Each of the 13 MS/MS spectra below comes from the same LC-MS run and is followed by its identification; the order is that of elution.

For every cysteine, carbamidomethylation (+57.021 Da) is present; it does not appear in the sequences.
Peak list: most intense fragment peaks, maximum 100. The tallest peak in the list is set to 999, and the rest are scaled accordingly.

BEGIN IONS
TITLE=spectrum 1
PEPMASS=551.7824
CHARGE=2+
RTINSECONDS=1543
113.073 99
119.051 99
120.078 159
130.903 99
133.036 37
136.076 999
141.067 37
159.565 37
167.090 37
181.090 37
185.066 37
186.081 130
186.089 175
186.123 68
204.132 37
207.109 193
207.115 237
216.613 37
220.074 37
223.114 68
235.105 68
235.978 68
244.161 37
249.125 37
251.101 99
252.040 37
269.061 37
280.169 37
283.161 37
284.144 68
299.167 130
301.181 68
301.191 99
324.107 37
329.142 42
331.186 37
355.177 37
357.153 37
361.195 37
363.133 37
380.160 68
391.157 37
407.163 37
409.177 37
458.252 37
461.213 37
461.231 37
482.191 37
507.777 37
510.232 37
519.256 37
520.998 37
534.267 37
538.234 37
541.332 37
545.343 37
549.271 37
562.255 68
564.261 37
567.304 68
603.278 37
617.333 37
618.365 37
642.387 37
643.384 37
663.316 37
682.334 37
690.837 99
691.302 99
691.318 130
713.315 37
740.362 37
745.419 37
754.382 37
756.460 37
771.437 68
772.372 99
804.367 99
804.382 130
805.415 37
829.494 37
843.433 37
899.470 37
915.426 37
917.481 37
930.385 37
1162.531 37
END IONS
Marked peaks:
204.13 → y(2) +GK
301.19 → y(3) +P
461.21 → y(4) +C
562.26 → y(5) +T
691.30 → y(6) +E
804.38 → y(7) +L
917.48 → y(8) +L
186.09 → b(2) +AN
299.17 → b(3) +L
186.12 → y(2)-18
899.47 → y(8)-18
What it could be: {"ANLLETCPGK": "probable"}
Modifications: only the fixed ones
Chemical formula: C46H79N13O16S
Monoisotopic mass: 1101.5488 Da
Order not fixed by the main ion series: A1-N2, G9-K10

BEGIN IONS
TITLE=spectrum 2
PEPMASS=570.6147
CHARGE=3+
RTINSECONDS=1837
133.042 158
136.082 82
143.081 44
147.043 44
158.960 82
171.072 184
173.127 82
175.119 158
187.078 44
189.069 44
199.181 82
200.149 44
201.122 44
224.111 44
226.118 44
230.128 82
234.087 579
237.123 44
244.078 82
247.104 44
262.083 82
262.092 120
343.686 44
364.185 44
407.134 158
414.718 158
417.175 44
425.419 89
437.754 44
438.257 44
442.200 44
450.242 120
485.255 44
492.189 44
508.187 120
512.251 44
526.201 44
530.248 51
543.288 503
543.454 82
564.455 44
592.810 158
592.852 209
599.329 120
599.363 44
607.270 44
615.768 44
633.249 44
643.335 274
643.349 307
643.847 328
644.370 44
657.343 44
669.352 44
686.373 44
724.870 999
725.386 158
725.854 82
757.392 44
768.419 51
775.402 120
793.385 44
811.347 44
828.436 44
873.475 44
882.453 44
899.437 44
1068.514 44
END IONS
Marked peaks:
175.12 → y(1) +R
599.33 → y(6)
686.37 → y(7) +S
343.69 → y(7)(2+)
757.39 → y(8) +A
828.44 → y(9) +A
414.72 → y(9)(2+)
450.24 → y(10)(2+) +A
543.29 → y(11)(2+) +W
592.81 → y(12)(2+) +V
643.34 → y(13)(2+) +T
724.87 → y(14)(2+) +Y
775.40 → y(15)(2+) +T
262.08 → b(2) +CT
526.20 → b(4) +YT
811.35 → b(6) +VW
485.26 → y(5)-17
669.35 → y(7)-17
882.45 → y(10)-17
1068.51 → y(11)-17
244.08 → b(2)-18
407.13 → b(3)-18
508.19 → b(4)-18
607.27 → b(5)-18
133.04 → a(1)
234.09 → a(2)
143.08 → AA internal
173.13 → TV-28 internal
201.12 → TV internal
364.19 → YTV internal
643.85 → y(13)(2+) isotope
What it could be: {"CTYTVWAAASPGGGRR": "secure"}
Modifications: only the fixed ones
Chemical formula: C73H112N24O22S
Monoisotopic mass: 1708.8104 Da
Order not fixed by the main ion series: P11-R15

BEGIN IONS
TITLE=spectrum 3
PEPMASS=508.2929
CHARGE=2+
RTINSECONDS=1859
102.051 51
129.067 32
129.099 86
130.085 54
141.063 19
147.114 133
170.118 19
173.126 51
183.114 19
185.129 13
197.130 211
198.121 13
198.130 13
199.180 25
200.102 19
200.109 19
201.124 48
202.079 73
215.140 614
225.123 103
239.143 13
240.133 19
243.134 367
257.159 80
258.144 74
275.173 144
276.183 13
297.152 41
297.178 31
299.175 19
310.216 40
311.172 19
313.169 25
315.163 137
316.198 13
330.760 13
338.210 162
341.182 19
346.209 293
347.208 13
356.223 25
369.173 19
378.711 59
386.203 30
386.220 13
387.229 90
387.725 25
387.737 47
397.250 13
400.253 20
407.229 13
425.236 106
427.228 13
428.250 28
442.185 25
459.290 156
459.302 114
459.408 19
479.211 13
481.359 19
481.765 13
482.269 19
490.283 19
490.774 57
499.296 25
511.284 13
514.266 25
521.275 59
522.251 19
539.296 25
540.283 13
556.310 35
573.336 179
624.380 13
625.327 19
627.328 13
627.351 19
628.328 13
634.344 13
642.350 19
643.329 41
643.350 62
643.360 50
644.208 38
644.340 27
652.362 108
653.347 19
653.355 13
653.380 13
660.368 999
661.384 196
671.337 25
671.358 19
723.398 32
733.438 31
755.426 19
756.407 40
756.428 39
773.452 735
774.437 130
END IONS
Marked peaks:
147.11 → y(1) +K
275.17 → y(2) +Q
346.21 → y(3) +A
459.29 → y(4) +L
573.34 → y(5) +N
660.37 → y(6) +S
773.45 → y(7) +L
387.23 → y(7)(2+)
243.13 → b(2) +EL
356.22 → b(3) +L
129.10 → y(1)-18
130.09 → y(1)-17
257.16 → y(2)-18
258.14 → y(2)-17
556.31 → y(5)-17
642.35 → y(6)-18
643.35 → y(6)-17
756.43 → y(7)-17
378.71 → y(7)-17(2+)
225.12 → b(2)-18
338.21 → b(3)-18
425.24 → b(4)-18
652.36 → b(6)-18
653.35 → b(6)-17
723.40 → b(7)-18
215.14 → a(2)
173.13 → LS-28 internal
183.11 → LS-18 internal
185.13 → LA internal
200.10 → AQ internal
201.12 → LS internal
202.08 → SN internal
297.15 → LSN-18 internal
299.18 → NLA internal
315.16 → LSN internal
386.20 → SNLA internal
427.23 → NLAQ internal
428.25 → LLSN internal
347.21 → y(3) isotope
387.73 → y(7)(2+) isotope
387.74 → y(7)(2+) isotope
653.36 → b(6)-18 isotope
What it could be: {"ELLSNLAQK": "secure"}
Modifications: none
Chemical formula: C44H78N12O15
Monoisotopic mass: 1014.5710 Da
Order not fixed by the main ion series: E1-L2

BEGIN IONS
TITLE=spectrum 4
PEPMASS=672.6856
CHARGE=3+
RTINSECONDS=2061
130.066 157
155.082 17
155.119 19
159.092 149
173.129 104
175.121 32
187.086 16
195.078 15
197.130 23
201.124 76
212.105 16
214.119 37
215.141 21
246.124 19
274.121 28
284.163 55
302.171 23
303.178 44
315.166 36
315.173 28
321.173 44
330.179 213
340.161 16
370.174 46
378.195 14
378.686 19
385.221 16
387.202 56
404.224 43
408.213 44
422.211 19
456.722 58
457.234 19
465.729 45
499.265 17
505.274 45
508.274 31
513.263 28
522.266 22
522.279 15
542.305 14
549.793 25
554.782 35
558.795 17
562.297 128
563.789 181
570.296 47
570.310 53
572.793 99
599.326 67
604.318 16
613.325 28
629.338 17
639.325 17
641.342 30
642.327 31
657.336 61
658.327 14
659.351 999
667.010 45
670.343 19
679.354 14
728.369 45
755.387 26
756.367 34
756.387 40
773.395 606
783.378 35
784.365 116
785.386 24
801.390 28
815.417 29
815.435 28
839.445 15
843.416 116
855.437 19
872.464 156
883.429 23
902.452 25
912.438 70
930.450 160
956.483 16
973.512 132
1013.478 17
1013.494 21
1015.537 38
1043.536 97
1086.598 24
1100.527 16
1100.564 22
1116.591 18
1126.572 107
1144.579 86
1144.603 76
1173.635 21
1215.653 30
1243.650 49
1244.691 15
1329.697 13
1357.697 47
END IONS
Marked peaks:
175.12 → y(1) +R
303.18 → y(3) +GA
404.22 → y(4) +T
505.27 → y(5) +T
562.30 → y(6) +G
659.35 → y(7) +P
330.18 → y(7)(2+)
773.40 → y(8) +N
387.20 → y(8)(2+)
872.46 → y(9) +V
973.51 → y(10) +T
1086.60 → y(11) +L
1173.64 → y(12) +S
385.22 → b(3) +LDR
570.30 → b(5) +GQ
657.34 → b(6) +S
843.42 → b(7) +W
422.21 → b(7)(2+)
930.45 → b(8) +S
465.73 → b(8)(2+)
1043.54 → b(9) +L
522.27 → b(9)(2+)
1144.58 → b(10) +T
572.79 → b(10)(2+)
1243.65 → b(11) +V
1357.70 → b(12) +N
679.35 → b(12)(2+)
756.39 → b(14)(2+) +PG
641.34 → y(7)-18
642.33 → y(7)-17
321.17 → y(7)-18(2+)
755.39 → y(8)-18
756.37 → y(8)-17
378.20 → y(8)-18(2+)
378.69 → y(8)-17(2+)
855.44 → y(9)-17
956.48 → y(10)-17
639.33 → b(6)-18
912.44 → b(8)-18
456.72 → b(8)-18(2+)
513.26 → b(9)-18(2+)
1126.57 → b(10)-18
563.79 → b(10)-18(2+)
613.33 → b(11)-18(2+)
670.34 → b(12)-18(2+)
201.12 → a(2)
542.31 → a(5)
629.34 → a(6)
815.42 → a(7)
902.45 → a(8)
1015.54 → a(9)
1116.59 → a(10)
1215.65 → a(11)
1329.70 → a(12)
667.01 → parent-17(3+)
155.08 → PG internal
197.13 → LT-18 internal
212.11 → NP internal
214.12 → VN internal
215.14 → LT internal
246.12 → SW-28 internal
274.12 → SW internal
284.16 → SLT-18 internal
302.17 → SLT internal
315.17 → TVN internal
370.17 → NPGT internal
159.09 → Imm-W
What it could be: {"LDRGQSWSLTVNPGTTGAR": "secure"}
Modifications: none
Chemical formula: C85H138N28O29
Monoisotopic mass: 2015.0185 Da
Order not fixed by the main ion series: L1-R3, G4-Q5, G17-A18

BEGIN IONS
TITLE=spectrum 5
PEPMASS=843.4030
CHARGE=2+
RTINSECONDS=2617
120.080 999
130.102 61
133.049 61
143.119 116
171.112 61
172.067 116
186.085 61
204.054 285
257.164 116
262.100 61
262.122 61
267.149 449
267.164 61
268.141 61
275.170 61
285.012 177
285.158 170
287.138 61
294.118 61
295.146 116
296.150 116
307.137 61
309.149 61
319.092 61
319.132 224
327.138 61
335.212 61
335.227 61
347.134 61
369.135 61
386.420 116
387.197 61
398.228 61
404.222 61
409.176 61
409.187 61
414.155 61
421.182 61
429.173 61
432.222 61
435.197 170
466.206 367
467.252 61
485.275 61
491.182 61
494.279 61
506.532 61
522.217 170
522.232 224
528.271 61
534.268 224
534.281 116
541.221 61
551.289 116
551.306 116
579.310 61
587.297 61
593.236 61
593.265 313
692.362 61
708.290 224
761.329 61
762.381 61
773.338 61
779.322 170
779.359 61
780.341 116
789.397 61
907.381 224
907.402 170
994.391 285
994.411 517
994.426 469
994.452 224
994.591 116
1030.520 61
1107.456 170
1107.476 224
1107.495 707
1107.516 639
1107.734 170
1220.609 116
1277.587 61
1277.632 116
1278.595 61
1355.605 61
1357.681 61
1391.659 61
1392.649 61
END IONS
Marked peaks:
275.17 → y(3) +AGK
435.20 → y(4) +C
522.23 → y(5) +S
593.27 → y(6) +A
708.29 → y(7) +D
779.32 → y(8) +A
907.40 → y(9) +Q
994.43 → y(10) +S
1107.52 → y(11) +L
1220.61 → y(12) +I
1277.63 → y(13) +G
1391.66 → y(14) +N
295.15 → b(2) +FF
409.19 → b(3) +N
466.21 → b(4) +G
579.31 → b(5) +I
692.36 → b(6) +L
257.16 → y(3)-18
761.33 → y(8)-18
762.38 → b(7)-17
267.15 → a(2)
551.31 → a(5)
285.16 → NGI internal
287.14 → SQA internal
432.22 → FNGI internal
120.08 → Imm-F
1392.65 → y(14) isotope
What it could be: {"FFNGILSQADASCAGK": "secure"}
Modifications: only the fixed ones
Chemical formula: C73H112N20O24S
Monoisotopic mass: 1684.7879 Da
Order not fixed by the main ion series: A14-K16

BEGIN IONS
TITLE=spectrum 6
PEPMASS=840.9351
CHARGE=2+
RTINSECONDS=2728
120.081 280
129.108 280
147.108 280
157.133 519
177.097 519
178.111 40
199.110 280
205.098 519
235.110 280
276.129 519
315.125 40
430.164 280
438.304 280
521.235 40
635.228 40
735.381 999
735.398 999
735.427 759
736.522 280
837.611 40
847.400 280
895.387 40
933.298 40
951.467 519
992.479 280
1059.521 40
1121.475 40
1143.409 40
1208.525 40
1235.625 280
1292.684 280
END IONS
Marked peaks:
147.11 → y(1) +K
735.40 → y(6)
951.47 → y(8) +TD
1235.63 → y(11) +NGL
1292.68 → y(12) +G
205.10 → b(2) +GF
276.13 → b(3) +A
177.10 → a(2)
120.08 → Imm-F
What it could be: {"GFAIGNGLTDPSIQYK": "probable"}
Modifications: none
Chemical formula: C76H117N19O24
Monoisotopic mass: 1679.8519 Da
Order not fixed by the main ion series: G1-F2, N6-L8, T9-D10, P11-Y15

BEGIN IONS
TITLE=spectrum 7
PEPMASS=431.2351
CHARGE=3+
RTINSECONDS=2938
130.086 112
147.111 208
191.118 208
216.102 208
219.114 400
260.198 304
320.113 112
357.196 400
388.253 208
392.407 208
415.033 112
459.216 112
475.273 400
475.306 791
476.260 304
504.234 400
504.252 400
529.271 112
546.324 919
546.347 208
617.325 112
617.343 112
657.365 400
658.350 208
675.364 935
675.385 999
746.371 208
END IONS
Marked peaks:
147.11 → y(1) +K
260.20 → y(2) +I
388.25 → y(4) +GA
475.27 → y(5) +S
546.32 → y(6) +A
675.36 → y(7) +E
219.11 → b(2) +AF
504.25 → b(5) +GDL
617.33 → b(6) +L
746.37 → b(7) +E
130.09 → y(1)-17
657.37 → y(7)-18
658.35 → y(7)-17
191.12 → a(2)
What it could be: {"AFGDLLEASGAIK": "secure"}
Modifications: none
Chemical formula: C58H94N14O19
Monoisotopic mass: 1290.6820 Da
Order not fixed by the main ion series: A1-F2, G3-L5, G10-A11

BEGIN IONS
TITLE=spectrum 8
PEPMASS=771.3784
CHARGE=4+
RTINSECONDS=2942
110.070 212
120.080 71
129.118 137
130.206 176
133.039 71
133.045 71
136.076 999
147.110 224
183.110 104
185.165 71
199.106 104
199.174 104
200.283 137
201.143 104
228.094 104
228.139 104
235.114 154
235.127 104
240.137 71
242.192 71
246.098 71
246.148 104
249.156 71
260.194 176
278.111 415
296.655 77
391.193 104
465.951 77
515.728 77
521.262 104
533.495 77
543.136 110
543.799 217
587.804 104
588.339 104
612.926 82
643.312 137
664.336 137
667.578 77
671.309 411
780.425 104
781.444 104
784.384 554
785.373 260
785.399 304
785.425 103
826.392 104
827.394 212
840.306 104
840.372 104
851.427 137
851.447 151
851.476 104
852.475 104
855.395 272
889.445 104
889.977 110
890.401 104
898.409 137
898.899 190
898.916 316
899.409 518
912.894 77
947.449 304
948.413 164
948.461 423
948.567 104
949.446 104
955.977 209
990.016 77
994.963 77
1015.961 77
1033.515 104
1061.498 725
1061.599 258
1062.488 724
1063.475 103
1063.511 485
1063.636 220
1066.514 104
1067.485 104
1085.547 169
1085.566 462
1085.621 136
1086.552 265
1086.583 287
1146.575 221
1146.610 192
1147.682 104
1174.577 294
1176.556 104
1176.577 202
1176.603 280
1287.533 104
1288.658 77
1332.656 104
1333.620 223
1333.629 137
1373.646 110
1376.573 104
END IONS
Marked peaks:
147.11 → y(1) +K
260.19 → y(2) +I
780.43 → y(8)
851.48 → y(9) +A
1085.57 → y(11) +PH
1332.66 → y(13) +SC
826.39 → y(16)(2+) +TSM
898.41 → y(18)(2+) +SG
671.31 → b(6)
784.38 → b(7) +L
947.45 → b(8) +Y
1061.50 → b(9) +N
1174.58 → b(10) +I
587.80 → b(10)(2+)
278.11 → b(5)-17(2+)
643.31 → a(6)
1033.52 → a(9)
1146.58 → a(10)
391.19 → LYN internal
110.07 → Imm-H
133.05 → Imm-C(cam)
136.08 → Imm-Y
785.40 → b(7) isotope
852.48 → y(9) isotope
898.90 → y(18)(2+) isotope
1062.49 → b(9) isotope
1063.48 → b(9) 2nd isotope
1086.55 → y(11) isotope
1086.58 → y(11) isotope
What it could be: {"GDNREVLYNIISGTSMSCPHASGAAAYIK": "probable"}
Modifications: only the fixed ones
Chemical formula: C131H208N38O44S2
Monoisotopic mass: 3081.4648 Da
Order not fixed by the main ion series: G1-V6, S12-G13, T14-M16, S17-C18, P19-H20, S22-Y27

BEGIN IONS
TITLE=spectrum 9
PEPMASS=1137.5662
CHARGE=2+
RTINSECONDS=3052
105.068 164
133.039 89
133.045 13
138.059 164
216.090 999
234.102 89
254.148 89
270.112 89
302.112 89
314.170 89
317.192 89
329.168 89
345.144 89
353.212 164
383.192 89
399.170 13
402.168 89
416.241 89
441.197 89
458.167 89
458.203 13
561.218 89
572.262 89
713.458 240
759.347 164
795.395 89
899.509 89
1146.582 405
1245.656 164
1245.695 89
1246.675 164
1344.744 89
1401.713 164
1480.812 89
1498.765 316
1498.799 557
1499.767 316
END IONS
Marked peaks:
317.19 → y(3) +AAR
416.24 → y(4) +V
713.46 → y(7) +ILA
899.51 → y(9) +AD
1146.58 → y(11) +SC
1245.66 → y(12) +V
1344.74 → y(13) +V
1401.71 → y(14) +G
1498.80 → y(15) +P
216.09 → b(2) +SQ
329.17 → b(3) +L
458.20 → b(4) +E
1480.81 → y(15)-18
441.20 → b(4)-17
254.15 → PGV internal
314.17 → LEA internal
353.21 → PGVV internal
133.04 → Imm-C(cam)
1246.68 → y(12) isotope
What it could be: {"SQLEASCPGVVSCADILAVAAR": "probable"}
Modifications: only the fixed ones
Chemical formula: C94H160N28O33S2
Monoisotopic mass: 2273.1144 Da
Order not fixed by the main ion series: S1-Q2, A5-C7, S12-C13, A14-D15, I16-A18, A20-R22

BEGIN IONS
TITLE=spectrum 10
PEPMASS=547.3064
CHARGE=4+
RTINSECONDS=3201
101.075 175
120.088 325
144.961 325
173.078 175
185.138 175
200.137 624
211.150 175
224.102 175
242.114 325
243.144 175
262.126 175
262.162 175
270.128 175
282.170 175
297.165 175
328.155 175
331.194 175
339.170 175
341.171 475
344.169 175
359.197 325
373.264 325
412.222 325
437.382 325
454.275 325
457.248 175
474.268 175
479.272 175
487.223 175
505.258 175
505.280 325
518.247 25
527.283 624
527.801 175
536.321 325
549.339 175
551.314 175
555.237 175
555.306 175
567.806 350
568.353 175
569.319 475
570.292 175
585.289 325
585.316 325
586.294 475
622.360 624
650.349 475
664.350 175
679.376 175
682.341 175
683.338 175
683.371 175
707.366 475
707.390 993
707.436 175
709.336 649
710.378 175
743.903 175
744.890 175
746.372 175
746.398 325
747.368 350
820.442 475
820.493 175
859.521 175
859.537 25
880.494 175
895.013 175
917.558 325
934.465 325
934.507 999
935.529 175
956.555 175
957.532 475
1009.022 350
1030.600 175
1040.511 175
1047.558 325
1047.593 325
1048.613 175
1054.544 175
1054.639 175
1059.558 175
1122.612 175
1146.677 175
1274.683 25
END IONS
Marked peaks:
373.26 → y(3) +VVR
536.32 → y(4) +Y
650.35 → y(5) +N
707.39 → y(6) +G
820.44 → y(7) +I
934.51 → y(8) +N
1047.59 → y(9) +L
1146.68 → y(10) +V
1274.68 → y(11) +Q
359.20 → b(4)
569.32 → b(6) +PI
1040.51 → b(11)
1030.60 → y(9)-17
242.11 → b(3)-18
341.17 → b(4)-18
551.31 → b(6)-18
622.36 → b(7)-18
1122.61 → b(12)-17
331.19 → a(4)
1048.61 → y(9) isotope
What it could be: {"ATSVPIASGQQVLNIGNYVVR": "secure"}
Modifications: none
Chemical formula: C96H160N28O30
Monoisotopic mass: 2185.1855 Da
Order not fixed by the main ion series: A1-V4, P5-I6, A7-Q10, V19-R21

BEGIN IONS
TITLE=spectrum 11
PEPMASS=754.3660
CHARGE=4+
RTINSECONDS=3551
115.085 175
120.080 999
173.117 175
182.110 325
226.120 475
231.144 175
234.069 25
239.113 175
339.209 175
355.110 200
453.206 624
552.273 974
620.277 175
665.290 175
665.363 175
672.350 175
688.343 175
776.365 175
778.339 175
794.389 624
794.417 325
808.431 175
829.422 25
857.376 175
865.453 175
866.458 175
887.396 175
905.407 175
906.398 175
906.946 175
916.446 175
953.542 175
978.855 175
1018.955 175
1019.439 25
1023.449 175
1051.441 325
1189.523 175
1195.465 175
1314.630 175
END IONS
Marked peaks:
453.21 → y(3) +YDR
552.27 → y(4) +V
665.36 → y(5) +L
794.39 → y(6) +E
865.45 → y(7) +A
239.11 → b(2) +TH
905.41 → b(8)
906.40 → b(16)(2+)
1018.96 → b(18)(2+) +PQ
887.40 → b(8)-18
226.12 → PQ internal
120.08 → Imm-F
866.46 → y(7) isotope
What it could be: {"THDFFISGESYAGHYVPQLAELVYDR": "probable"}
Modifications: none
Chemical formula: C139H196N34O42
Monoisotopic mass: 3013.4246 Da
Order not fixed by the main ion series: T1-H2, D3-G8, E9-V16, P17-Q18, Y24-R26

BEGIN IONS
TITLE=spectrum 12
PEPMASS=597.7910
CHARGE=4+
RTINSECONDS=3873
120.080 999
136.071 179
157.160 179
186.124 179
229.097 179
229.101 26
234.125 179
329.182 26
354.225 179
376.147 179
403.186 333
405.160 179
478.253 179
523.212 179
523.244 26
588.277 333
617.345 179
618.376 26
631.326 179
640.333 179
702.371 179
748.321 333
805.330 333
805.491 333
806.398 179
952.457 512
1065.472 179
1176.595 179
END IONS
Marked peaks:
588.28 → y(5)
748.32 → y(6) +C
805.33 → y(7) +G
403.19 → y(7)(2+)
1065.47 → y(9) +LF
702.37 → b(7)
1176.60 → b(11)
229.10 → NN internal
405.16 → TSTD internal
120.08 → Imm-F
What it could be: {"LALTSTDVFNNFLFGCGQNNR": "probable"}
Modifications: only the fixed ones
Chemical formula: C104H158N30O33S
Monoisotopic mass: 2387.1328 Da
Order not fixed by the main ion series: L1-D7, V8-N11, L13-F14, G17-R21

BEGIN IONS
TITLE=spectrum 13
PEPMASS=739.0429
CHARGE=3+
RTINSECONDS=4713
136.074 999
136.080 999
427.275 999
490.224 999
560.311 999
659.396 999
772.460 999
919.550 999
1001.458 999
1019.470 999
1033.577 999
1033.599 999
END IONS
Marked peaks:
560.31 → y(4)
659.40 → y(5) +V
772.46 → y(6) +L
919.55 → y(7) +F
1033.58 → y(8) +N
1019.47 → b(10)
1001.46 → b(10)-18
136.07 → Imm-Y
What it could be: {"LTDGFVAEDAYNFLVNWLK": "probable"}
Modifications: none
Chemical formula: C105H151N23O30
Monoisotopic mass: 2214.0997 Da
Order not fixed by the main ion series: L1-A10, N16-K19

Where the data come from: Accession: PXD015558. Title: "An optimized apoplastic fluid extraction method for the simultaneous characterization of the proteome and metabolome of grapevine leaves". The sample analysed here came from Vitis vinifera. Conditions of this sample: material: leaf apoplastic fluid; extract: apoplastic proteins, methanol/ammonium acetate precipitated, in-gel trypsin digest. Protein digestion was performed with trypsin. Instrument used: TripleTOF 6600.